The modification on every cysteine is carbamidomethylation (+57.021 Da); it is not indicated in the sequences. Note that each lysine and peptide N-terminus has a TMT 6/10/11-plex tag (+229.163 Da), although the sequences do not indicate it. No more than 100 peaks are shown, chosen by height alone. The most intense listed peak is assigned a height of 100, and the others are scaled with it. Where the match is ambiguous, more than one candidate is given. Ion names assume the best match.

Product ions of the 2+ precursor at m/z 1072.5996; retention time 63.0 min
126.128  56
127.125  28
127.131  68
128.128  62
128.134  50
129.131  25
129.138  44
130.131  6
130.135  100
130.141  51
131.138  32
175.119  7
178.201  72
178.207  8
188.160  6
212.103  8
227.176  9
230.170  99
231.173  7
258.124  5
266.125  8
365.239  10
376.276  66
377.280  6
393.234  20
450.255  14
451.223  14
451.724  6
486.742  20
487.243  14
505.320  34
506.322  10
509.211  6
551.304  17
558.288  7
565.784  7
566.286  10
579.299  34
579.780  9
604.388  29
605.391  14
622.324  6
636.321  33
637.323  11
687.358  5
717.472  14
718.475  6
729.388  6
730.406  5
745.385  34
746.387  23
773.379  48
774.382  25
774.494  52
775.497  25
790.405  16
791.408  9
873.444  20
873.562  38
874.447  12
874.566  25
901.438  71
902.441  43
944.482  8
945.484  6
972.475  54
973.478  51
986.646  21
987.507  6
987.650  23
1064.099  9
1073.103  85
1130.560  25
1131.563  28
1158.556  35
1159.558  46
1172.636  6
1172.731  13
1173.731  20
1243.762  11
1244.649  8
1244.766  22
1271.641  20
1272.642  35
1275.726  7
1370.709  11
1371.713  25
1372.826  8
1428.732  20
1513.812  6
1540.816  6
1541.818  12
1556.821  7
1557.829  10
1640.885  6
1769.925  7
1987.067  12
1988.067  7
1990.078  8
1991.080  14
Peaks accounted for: y1+ = 376.276 | y2+ = 505.320 | y3+ = 604.388 | y4+ = 717.472 | y5+ = 774.494 | y6+ = 873.562 | y7+ = 986.646 | y8+ = 1172.731 | y9+ = 1243.762 | b1+ = 393.234 | b2+ = 450.255 | b3+ = 579.299 | b4+ = 636.321 | b5+ = 773.379 | b6+ = 901.438 | b7+ = 972.475 | b7++ = 486.742 | b8+ = 1158.556 | b8++ = 579.780 | b9+ = 1271.641 | b10+ = 1370.709 | b12+ = 1540.816 | a1+ = 365.239 | a3+ = 551.304 | a5+ = 745.385 | a6+ = 873.444 | a7+ = 944.482 | a8+ = 1130.560 | internal-AW = 258.124 | internal-HQ = 266.125 | tag ion = 230.170 | reporter ion = 126.128 | reporter ion = 127.125 | reporter ion = 127.131 | reporter ion = 128.128 | reporter ion = 128.134 | reporter ion = 129.131 | reporter ion = 129.138 | reporter ion = 130.131 | reporter ion = 130.135 | reporter ion = 130.141 | reporter ion = 131.138 | tag ion 13C = 231.173 | y1+ 13C = 377.280 | b7++ 13C = 487.243 | y2+ 13C = 506.322 | y3+ 13C = 605.391 | b4+ 13C = 637.323 | y4+ 13C = 718.475 | a5+ 13C = 746.387 | b5+ 13C = 774.382 | y5+ 13C = 775.497 | a6+ 13C = 874.447 | y6+ 13C = 874.566 | b6+ 13C = 902.441 | a7+ 13C = 945.484 | b7+ 13C = 973.478 | y7+ 13C = 987.650 | a8+ 13C = 1131.563 | b8+ 13C = 1159.558
Proposed sequence: YGEGHQAWIVGIVEK, 0.99
Modifications: only the fixed ones
Error: +0.7 ppm
Matched intensity: 76%
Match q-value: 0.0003
Protein's organism: Mus musculus
Precursor neutral mass: 2143.185 Da
Order not shown by the fragments: none

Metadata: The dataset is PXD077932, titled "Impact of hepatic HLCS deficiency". Sample from Mus musculus. The proteins underwent trypsin digestion. Instrument: Orbitrap Fusion Lumos (fragmentation by HCD).